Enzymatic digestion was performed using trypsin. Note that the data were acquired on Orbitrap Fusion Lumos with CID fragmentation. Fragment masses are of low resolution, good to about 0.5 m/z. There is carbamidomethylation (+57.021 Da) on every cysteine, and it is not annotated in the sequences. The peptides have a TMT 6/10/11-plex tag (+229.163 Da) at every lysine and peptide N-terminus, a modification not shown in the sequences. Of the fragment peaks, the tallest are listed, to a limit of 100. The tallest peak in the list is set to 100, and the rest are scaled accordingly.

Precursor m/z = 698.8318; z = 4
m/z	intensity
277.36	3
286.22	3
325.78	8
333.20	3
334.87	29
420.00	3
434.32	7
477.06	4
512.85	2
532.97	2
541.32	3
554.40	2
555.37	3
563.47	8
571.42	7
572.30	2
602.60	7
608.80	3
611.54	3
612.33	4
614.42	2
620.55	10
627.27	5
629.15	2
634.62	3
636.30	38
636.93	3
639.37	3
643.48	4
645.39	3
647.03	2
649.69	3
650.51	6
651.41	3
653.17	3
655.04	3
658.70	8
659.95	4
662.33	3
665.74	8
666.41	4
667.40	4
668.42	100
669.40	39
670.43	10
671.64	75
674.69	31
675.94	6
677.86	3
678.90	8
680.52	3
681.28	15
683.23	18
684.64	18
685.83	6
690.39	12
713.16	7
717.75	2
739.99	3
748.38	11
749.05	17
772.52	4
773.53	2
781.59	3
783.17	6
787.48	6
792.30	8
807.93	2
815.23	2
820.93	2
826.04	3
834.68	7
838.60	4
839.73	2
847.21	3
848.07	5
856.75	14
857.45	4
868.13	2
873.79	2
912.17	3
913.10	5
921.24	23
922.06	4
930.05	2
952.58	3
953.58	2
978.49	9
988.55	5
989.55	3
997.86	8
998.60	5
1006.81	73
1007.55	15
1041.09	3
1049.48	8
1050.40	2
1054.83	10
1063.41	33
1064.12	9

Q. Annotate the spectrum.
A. y3 = 333.20 | y6^2 = 334.87 | y4 = 434.32 | y5 = 571.42 | y5+i = 572.30 | b9^2 = 620.55 | b4 = 643.48 | y6 = 668.42 | y6+i = 669.40 | y19^3 = 674.69 | b10^2 or y13^2 = 684.64 | b12^2 = 748.38 | b5 = 772.52 | b5+i = 773.53 | y8 = 838.60 | y8+i = 839.73 | b14^2 = 856.75 | b15^2 = 921.24 | y9 = 952.58 | b7 = 988.55 | b7+i = 989.55 | b17-H2O^2 or b17-NH3^2 = 997.86 | b17^2 = 1006.81 | b18^2 = 1063.41

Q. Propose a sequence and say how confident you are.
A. VANEESEHNQGASEENGLPHTSAR [0.99]

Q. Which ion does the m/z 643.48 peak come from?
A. The peak at m/z 643.48 belongs to b4, i.e. the first 4 residues (VANE), charge 1+.

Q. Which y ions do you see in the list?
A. y3, y4, y5, y6, y8, y9 and y19.

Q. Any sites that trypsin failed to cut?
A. The peptide contains none.

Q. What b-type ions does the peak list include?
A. b4, b5, b7, b9, b12, b14, b15, b17 and b18.